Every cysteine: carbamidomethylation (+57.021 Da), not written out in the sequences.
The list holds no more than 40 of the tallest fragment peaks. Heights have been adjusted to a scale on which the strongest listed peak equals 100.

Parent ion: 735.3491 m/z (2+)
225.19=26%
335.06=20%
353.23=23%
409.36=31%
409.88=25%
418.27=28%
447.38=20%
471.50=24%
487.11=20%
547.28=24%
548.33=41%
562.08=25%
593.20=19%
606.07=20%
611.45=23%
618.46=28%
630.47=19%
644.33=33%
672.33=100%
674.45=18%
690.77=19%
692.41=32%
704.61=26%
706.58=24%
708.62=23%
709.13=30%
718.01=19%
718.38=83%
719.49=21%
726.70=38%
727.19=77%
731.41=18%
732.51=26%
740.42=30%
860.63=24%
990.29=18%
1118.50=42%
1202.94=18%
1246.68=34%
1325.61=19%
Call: SHQEQELAETAAR 0.99
Modifications: none
Calculated mass: 1468.6906 Da
Share of listed intensity explained: 21%
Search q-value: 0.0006
Source protein: Band 7 domain-containing protein (AB1Y20_013965, A0AB34IGV3)
Species: Prymnesium parvum
Measured neutral mass: 1468.684 Da
Order not fixed by the main ion series: S1-H2, E4-Q5, T10-R13
Peak labels: y4 = 418.27, y5 = 547.28, y6 = 618.46, y7 = 731.41, y8 = 860.63, b2 = 225.19, b3 = 353.23, b3-H2O = 335.06, b5-NH3 = 593.20, precursor-H2O²⁺ = 726.70

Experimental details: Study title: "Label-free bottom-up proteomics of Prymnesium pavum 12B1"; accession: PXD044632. Organism(s): Prymnesium parvum. Sample conditions: strain: 12B1; material: lyophilized cell pellet; extract: tryptic peptides (urea/SDS lysate). The digesting enzyme was trypsin. Acquisition details: instrument Orbitrap Fusion, fragmentation CID. MS2 resolution: low (0.5 m/z tolerance).